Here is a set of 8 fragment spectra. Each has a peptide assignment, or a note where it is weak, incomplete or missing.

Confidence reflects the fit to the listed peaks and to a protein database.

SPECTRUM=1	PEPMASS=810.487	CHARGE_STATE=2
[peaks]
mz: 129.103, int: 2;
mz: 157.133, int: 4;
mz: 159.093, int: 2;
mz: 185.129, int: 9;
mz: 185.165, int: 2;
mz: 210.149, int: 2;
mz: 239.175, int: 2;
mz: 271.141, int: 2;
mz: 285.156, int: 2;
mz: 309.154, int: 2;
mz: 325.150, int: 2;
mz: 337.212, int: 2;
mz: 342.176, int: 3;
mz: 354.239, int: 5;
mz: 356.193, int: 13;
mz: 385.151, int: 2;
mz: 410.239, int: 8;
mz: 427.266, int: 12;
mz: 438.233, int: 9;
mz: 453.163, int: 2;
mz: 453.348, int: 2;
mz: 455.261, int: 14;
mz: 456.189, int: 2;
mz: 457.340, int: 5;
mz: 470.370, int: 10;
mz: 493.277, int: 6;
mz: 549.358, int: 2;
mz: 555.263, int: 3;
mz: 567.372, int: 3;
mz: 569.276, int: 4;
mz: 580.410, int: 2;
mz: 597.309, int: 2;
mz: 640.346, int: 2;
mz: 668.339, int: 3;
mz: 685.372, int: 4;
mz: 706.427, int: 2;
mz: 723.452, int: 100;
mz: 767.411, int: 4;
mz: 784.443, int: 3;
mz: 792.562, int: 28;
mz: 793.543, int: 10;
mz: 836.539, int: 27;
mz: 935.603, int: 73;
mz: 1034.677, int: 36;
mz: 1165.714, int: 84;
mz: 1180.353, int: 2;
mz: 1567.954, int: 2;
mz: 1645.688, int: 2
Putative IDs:
#1 ALGNVMVVIPPLAIGR (confidence 90%)
Interpreted peaks: 157.133 = a2, 185.129 = b2, 271.141 = int(GNV), 285.156 = int(LGN), 356.193 = b4, 427.266 = a5, 438.233 = b5-NH3, 455.261 = b5, 569.276 = b6-NH3, 668.339 = b7-NH3, 685.372 = b7, 706.427 = y7-NH3, 723.452 = y7, 767.411 = b8-NH3, 784.443 = b8, 836.539 = y8, 935.603 = y9, 1034.677 = y10, 1165.714 = y11

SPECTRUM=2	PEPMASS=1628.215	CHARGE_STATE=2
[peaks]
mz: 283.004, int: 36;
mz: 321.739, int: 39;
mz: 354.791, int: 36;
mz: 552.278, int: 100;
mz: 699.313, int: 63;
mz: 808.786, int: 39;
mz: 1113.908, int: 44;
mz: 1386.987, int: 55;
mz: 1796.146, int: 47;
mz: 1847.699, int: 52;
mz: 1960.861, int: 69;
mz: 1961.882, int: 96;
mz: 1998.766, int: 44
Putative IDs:
#1 MNNVDSYMNLILTDAEEFNGADVM[+15.9949]ANYGK (confidence 60%)
Interpreted peaks: 552.278 = y5, 699.313 = y6, 1960.861 = y18

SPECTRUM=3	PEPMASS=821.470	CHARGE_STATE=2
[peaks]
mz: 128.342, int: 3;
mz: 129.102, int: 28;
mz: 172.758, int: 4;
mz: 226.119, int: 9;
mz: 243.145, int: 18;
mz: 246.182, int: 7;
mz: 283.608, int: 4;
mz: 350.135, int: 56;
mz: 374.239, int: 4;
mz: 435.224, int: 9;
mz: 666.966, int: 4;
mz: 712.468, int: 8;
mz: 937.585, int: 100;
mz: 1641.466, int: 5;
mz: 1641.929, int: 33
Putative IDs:
#1 SFDINKPGAPIKQVK (confidence 90%)
Interpreted peaks: 129.102 = y1-H2O, 226.119 = int(PGA), 243.145 = int(NK), 246.182 = y2, 350.135 = b3, 374.239 = y3, 712.468 = y6, 937.585 = y9, 1641.929 = precursor

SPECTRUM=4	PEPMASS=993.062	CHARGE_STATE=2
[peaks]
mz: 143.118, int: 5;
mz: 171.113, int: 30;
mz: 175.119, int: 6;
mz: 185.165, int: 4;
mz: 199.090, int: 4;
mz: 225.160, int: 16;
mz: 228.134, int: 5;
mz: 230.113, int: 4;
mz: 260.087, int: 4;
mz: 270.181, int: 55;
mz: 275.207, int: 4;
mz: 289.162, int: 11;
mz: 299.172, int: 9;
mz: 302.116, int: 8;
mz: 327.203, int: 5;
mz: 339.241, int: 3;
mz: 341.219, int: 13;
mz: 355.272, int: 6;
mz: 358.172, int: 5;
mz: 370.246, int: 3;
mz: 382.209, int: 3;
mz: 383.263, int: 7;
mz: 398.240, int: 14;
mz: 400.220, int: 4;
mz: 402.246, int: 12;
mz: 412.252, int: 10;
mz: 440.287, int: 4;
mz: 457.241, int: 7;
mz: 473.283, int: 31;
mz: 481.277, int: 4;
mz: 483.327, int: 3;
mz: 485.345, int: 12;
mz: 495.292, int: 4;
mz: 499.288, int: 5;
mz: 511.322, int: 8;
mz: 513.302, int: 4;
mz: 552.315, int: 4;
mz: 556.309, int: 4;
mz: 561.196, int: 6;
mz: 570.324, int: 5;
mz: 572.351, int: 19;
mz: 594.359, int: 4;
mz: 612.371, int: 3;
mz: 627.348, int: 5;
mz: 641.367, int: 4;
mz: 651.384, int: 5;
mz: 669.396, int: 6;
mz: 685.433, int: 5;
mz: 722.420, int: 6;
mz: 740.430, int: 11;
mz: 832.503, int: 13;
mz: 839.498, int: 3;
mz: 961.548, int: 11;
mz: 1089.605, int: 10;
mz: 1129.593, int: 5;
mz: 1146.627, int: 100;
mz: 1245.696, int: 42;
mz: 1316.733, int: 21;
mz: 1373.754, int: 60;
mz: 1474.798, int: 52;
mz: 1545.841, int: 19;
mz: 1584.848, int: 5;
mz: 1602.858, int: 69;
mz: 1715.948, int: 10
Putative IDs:
#1 VAVIGATGAVGQEFIVALNR (confidence 99%)
Interpreted peaks: 143.118 = a2, 171.113 = b2, 175.119 = y1, 228.134 = int(LN), 230.113 = int(GAT), 270.181 = b3, 289.162 = y2, 299.172 = int(ALN), 341.219 = int(AVIG), 355.272 = a4, 383.263 = b4, 398.240 = int(VALN), 402.246 = y3, 440.287 = b5, 473.283 = y4, 483.327 = a6, 511.322 = b6, 572.351 = y5, 594.359 = b7-H2O, 612.371 = b7, 651.384 = b8-H2O, 669.396 = b8, 685.433 = y6, 722.420 = b9-H2O, 740.430 = b9, 832.503 = y7, 839.498 = b10, 961.548 = y8, 1089.605 = y9, 1129.593 = y10-NH3, 1146.627 = y10, 1245.696 = y11, 1316.733 = y12, 1373.754 = y13, 1474.798 = y14, 1545.841 = y15, 1584.848 = y16-H2O, 1602.858 = y16, 1715.948 = y17

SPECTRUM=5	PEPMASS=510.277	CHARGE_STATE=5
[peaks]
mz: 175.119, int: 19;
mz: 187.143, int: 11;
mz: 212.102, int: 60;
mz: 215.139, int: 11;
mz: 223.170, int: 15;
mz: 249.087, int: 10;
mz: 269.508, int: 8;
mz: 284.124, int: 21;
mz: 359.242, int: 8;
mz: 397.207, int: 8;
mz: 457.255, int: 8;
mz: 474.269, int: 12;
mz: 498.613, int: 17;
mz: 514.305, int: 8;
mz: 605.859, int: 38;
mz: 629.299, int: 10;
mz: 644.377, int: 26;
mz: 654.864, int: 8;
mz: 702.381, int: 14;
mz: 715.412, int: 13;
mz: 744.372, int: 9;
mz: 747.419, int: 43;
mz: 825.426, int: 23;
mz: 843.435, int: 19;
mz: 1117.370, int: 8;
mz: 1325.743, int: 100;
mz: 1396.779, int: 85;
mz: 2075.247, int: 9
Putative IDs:
#1 LTFSHGTVPNPADAILHIFQGRR (confidence 90%)
Interpreted peaks: 175.119 = y1, 187.143 = a2, 212.102 = int(PN), 215.139 = b2, 284.124 = int(PAD), 457.255 = y7²⁺, 498.613 = y13³⁺, 605.859 = y10²⁺, 654.864 = y11-NH3²⁺, 744.372 = b7, 747.419 = y13²⁺, 825.426 = b8-H2O, 843.435 = b8, 1325.743 = y11, 1396.779 = y12

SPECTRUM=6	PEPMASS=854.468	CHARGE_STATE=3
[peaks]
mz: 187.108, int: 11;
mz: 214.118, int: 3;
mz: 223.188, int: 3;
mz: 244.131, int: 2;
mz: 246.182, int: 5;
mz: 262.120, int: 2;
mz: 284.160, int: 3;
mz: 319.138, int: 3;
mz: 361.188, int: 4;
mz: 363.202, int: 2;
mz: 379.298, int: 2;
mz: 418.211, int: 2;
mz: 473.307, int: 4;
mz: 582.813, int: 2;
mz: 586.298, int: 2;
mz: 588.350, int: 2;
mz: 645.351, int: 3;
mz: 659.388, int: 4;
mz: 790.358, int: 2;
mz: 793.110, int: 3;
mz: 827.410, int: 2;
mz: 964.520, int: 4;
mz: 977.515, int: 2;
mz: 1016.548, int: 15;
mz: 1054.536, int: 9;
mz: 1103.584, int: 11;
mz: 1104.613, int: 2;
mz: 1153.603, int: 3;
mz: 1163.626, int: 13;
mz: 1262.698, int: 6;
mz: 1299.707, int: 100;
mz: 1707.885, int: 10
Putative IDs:
#1 SVGFNVAKVNFVPVSGWKGDNLVK (confidence 90%)
Interpreted peaks: 187.108 = b2, 214.118 = int(NV), 244.131 = b3, 246.182 = y2, 262.120 = int(FN), 284.160 = int(PVS), 319.138 = int(GFN), 361.188 = int(FNV), 418.211 = int(VGFN), 473.307 = y4, 586.298 = b6-H2O, 645.351 = y6, 1016.548 = b10, 1103.584 = y10, 1163.626 = b11, 1262.698 = b12, 1299.707 = y12

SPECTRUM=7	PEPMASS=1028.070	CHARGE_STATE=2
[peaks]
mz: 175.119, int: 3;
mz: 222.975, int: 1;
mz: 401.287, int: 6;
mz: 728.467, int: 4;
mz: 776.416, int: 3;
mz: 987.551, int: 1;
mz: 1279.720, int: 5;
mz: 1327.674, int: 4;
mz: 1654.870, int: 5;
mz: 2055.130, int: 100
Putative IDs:
#1 IFMRVEPLPEDIVDLIR (confidence 90%)
Interpreted peaks: 175.119 = y1, 401.287 = y3, 728.467 = y6, 776.416 = b6, 1279.720 = y11, 1327.674 = b11, 2055.130 = precursor

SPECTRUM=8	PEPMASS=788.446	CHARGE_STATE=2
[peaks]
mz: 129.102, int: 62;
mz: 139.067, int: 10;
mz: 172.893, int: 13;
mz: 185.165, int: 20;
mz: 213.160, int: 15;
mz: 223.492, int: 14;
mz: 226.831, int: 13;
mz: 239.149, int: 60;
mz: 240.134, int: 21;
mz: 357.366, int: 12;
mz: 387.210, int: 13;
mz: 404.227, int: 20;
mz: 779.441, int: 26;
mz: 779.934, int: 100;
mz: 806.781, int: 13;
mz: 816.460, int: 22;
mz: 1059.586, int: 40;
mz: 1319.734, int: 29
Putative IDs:
#1 QKFIDKTAENLIR (confidence 90%)
Interpreted peaks: 239.149 = b2-H2O, 240.134 = b2-NH3, 387.210 = b3-NH3, 404.227 = b3, 779.441 = precursor-H2O²⁺, 779.934 = precursor-NH3²⁺, 816.460 = y7, 1059.586 = y9, 1319.734 = y11

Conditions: The sample analysed here came from Nitrososphaera viennensis EN76. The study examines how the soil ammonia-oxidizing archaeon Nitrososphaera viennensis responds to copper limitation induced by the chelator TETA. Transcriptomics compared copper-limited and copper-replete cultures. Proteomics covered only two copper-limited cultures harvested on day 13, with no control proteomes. The peptides result from digestion with trypsin. MS instrument: Q Exactive Plus. Charge deconvolution was applied to those fragments whose charge was readable.